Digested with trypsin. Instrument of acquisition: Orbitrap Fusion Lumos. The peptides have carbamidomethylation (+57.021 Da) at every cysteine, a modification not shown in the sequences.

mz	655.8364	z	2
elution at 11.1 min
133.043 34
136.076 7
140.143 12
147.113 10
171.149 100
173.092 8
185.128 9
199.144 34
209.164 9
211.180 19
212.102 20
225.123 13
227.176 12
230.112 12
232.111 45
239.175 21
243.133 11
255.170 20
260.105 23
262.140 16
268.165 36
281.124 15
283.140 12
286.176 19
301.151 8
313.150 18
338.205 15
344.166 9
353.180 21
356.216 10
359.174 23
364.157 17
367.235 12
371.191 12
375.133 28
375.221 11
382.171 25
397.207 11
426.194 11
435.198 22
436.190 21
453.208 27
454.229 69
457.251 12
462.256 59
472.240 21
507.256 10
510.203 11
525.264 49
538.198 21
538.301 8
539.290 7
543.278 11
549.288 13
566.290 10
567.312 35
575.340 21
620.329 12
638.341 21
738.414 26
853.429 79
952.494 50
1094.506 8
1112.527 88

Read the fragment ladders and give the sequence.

The neutral mass is 1309.658 Da for the 2+ precursor at m/z 655.8364.

y fragments, read from the C-terminus, starting with one water and one proton (19.018):
y1 147.113: +128.095 = K
y2 262.140: +115.027 = D
y3 375.221: +113.081 = L/I
y4 462.256: +87.035 = S
y5 575.340: +113.084 = L/I
y7 853.429: +278.089 = a gap, perhaps D + Y, or F + M, or M + M(+15.99)
y8 952.494: +99.065 = V
y9 1112.527: +160.033 = C(+57.02)
The gap from the last y ion to the whole peptide (MH+) is 198.14, which corresponds to a gap consistent with V + V

b ions in order from the N-terminus, measured from a proton (1.007):
b2 199.144: +198.137 = a gap consistent with V + V
b3 359.174: +160.030 = C(+57.02)

Reading, N- to C-terminus: [gap 198.137]CV[gap 278.089]LSLDK (unresolved stretches are given as masses). L stands for leucine or isoleucine, which have the same mass.

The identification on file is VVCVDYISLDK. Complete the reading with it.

VV accounts for the 198.137 gap (calc. 198.137).
DY accounts for the 278.089 gap (calc. 278.090).
Total: 1309.659 Da calculated, 1309.658 Da from the precursor.

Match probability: 0.99
Ions assigned:
133.043  Imm-C(cam)
136.076  Imm-Y
147.113  y1
171.149  a2
199.144  b2
262.140  y2
359.174  b3
375.133  internal CVD
375.221  y3
462.256  y4
538.198  internal CVDY
575.340  y5
853.429  y7
952.494  y8
1112.527  y9